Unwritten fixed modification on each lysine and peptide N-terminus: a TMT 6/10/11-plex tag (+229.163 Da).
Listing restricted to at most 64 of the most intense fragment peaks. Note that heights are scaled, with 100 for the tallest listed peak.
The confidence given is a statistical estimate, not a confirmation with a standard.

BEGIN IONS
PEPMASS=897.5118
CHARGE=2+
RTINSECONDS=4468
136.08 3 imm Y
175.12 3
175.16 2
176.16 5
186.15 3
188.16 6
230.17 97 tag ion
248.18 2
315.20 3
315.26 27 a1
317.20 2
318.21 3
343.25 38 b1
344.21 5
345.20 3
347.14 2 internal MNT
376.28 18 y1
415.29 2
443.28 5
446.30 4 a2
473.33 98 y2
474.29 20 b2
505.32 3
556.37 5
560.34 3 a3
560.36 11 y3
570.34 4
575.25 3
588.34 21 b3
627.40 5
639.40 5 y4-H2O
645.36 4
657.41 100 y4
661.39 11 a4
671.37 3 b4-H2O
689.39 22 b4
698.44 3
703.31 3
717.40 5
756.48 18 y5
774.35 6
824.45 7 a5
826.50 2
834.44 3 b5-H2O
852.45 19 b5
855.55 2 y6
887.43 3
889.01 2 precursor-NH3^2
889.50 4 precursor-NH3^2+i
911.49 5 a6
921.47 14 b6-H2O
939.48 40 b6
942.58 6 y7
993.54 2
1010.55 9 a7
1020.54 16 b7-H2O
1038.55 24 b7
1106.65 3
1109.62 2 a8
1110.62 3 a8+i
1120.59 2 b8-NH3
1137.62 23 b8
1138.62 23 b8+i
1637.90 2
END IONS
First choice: IMNTYSVVPSPK
Posterior probability: 99%
PTMs: only the fixed ones | Chemical formula: C76[13C]8H138N16[15N]2O22S | Monoisotopic mass: 1793.0163 Da | Precursor mass error: -4.0 ppm | Share of listed intensity explained: 88% | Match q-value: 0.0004

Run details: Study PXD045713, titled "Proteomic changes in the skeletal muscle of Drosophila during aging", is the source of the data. Sample source (organism): Drosophila melanogaster. Recorded for this sample: run type: fraction series; strain: w1118; material: thorax (skeletal muscle), male; mixed conditions: age 1 week and 8 weeks; fraction: 11. Digest: trypsin. The peptide ions were fragmented by HCD; the mass spectrometer was Orbitrap Fusion.